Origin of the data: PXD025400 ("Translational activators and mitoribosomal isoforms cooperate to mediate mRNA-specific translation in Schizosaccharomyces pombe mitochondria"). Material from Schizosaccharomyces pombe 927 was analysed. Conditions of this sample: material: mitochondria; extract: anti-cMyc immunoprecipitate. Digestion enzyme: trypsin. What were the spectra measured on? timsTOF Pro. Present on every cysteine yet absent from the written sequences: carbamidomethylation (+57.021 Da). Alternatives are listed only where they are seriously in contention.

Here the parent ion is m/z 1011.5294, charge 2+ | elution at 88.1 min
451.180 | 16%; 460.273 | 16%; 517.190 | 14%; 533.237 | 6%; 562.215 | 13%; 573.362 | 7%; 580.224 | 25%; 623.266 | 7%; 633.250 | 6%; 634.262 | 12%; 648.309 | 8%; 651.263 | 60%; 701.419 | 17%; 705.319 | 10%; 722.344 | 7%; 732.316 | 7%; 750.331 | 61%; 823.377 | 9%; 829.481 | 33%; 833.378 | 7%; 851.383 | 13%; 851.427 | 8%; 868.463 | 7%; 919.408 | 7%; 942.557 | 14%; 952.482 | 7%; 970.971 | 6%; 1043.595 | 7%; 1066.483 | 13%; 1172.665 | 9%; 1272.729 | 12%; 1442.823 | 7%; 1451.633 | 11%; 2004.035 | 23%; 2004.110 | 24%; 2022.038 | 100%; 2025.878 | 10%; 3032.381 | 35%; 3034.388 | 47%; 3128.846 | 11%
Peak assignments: b4+ (451.18), y4+ (460.27), b5-H2O+ (562.22), y5+ (573.36), b5+ (580.22), a6+ (623.27), b6-H2O+ (633.25), b6+ (651.26), y6+ (701.42), b7-H2O+ (732.32), b7+ (750.33), y7+ (829.48), b8-H2O+ (833.38), b8+ (851.38), y8+ (942.56), y17-NH3++ (952.48), y9+ (1043.60), y11+ (1272.73), y13+ (1442.82), parent+ (2022.04)
Top candidate: TGEYEAVTQTLQQIDVVK - very high, 99%
PTMs: none
Mass error: +6.2 ppm
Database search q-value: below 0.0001
Stretches of unproven order: T1-Y4, D15-K18